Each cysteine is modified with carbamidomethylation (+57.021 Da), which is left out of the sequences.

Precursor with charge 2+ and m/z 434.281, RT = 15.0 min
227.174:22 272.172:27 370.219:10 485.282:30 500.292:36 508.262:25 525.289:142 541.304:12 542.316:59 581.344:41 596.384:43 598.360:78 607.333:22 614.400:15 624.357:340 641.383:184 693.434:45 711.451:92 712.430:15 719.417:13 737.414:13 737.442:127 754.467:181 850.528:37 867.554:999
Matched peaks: y2 272.17, y4 542.32, y5 641.38, y6 754.47, b2 227.17, b5 596.38, b6 693.43, y4-NH3 525.29, y5-NH3 624.36, y6-NH3 737.44, precursor 867.55, int(VNR) 370.22
Peptide matches:
  LLVNRPR [high, 99%]
PTMs: none | Monoisotopic mass: 866.5450 Da | Explained intensity: 84% | Bond coverage: 5 of 6 | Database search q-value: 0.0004 | Precursor neutral mass: 866.547 Da | Order not fixed by the main ion series: N4-R5

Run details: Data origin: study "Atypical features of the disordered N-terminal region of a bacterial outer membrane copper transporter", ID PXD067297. Species: Caulobacter vibrioides NA1000. Sample details: strain: NA1000; medium: PYE. Protease: trypsin. Instrument for these spectra: timsTOF Pro.